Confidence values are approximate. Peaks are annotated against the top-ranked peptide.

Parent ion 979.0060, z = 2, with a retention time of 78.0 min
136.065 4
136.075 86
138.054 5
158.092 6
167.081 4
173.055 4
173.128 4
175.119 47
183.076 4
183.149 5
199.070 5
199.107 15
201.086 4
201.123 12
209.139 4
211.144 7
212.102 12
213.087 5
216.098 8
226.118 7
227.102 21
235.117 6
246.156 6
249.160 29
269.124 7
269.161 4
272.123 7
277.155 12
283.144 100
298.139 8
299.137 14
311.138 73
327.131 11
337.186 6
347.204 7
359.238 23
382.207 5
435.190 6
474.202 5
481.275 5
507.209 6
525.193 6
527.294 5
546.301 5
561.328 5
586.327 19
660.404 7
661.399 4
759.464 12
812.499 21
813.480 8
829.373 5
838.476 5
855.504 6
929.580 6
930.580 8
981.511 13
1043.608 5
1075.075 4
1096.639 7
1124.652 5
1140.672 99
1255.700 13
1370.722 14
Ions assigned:
- 136.08: imm(Y)
- 158.09: y1-NH3
- 173.13: int. VT-CO
- 175.12: y1
- 201.12: int. VT
- 212.10: int. PN
- 213.09: int. DP
- 246.16: y2
- 249.16: int. YI-CO
- 269.12: int. PNG
- 277.16: int. YI
- 283.14: a2
- 299.14: int. YY-CO
- 311.14: b2
- 327.13: int. YY
- 347.20: y3
- 382.21: int. PNGL
- 474.20: b3
- 481.28: int. PNGLV
- 507.21: int. YIDD
- 561.33: y5
- 660.40: y6
- 759.46: y7
- 929.58: y9
- 1043.61: y10
- 1140.67: y11
- 1255.70: y12
- 1370.72: y13
First choice: FYYIDDPNGLVVTITAR - 0.99
Modified residues: none
Chemical formula: C91H137N21O27
Calculated monoisotopic mass: 1955.9993 Da
Precursor error: -0.9 ppm
Backbone bonds with an ion: 13 of 16
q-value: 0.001
Organism: Vicugna pacos
Residues whose order the peaks leave open: F1-Y2, G9-L10, T13-I14

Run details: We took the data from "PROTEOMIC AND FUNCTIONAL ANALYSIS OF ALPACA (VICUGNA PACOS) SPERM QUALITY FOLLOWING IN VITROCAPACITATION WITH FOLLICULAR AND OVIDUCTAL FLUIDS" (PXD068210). The sample comes from Vicugna pacos. Recorded for this sample: material: follicular fluid; time: preovulatory (7-9 mm follicles). Protease used: trypsin. For these measurements the instrument was Q Exactive and fragmentation was done by HCD.